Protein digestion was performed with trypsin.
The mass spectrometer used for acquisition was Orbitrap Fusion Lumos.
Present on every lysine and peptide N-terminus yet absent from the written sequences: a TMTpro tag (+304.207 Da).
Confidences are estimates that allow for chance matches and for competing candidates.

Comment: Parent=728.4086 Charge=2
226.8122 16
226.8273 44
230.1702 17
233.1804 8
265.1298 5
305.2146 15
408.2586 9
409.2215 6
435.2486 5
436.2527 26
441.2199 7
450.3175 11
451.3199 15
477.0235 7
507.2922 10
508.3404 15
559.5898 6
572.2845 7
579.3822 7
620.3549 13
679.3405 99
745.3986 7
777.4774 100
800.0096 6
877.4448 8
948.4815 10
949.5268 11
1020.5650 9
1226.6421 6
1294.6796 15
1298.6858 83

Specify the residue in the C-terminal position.
K, lysine.

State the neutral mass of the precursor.
The value is 1454.803 Da, the product of (m/z − 1.00728) and 2.

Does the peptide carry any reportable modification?
Modifications to report: none.

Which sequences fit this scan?
#1 MAGDPTAGK (0.99)

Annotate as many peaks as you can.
[(451.32, "y1"), (508.34, "y2"), (579.38, "y3"), (777.48, "y5"), (949.53, "y7"), (1020.57, "y8"), (436.25, "b1"), (507.29, "b2"), (679.34, "b4"), (877.44, "b6"), (948.48, "b7"), (408.26, "a1"), (305.21, "tag ion")]

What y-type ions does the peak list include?
y1, y2, y3, y5, y7 and y8.

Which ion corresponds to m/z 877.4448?
For m/z 877.4448, the assignment is b6: the first 6 residues (MAGDPT), charge 1+.

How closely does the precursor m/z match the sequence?
theoretical_mz=728.4097; error=-1.5 ppm.

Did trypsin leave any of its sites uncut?
No site was missed.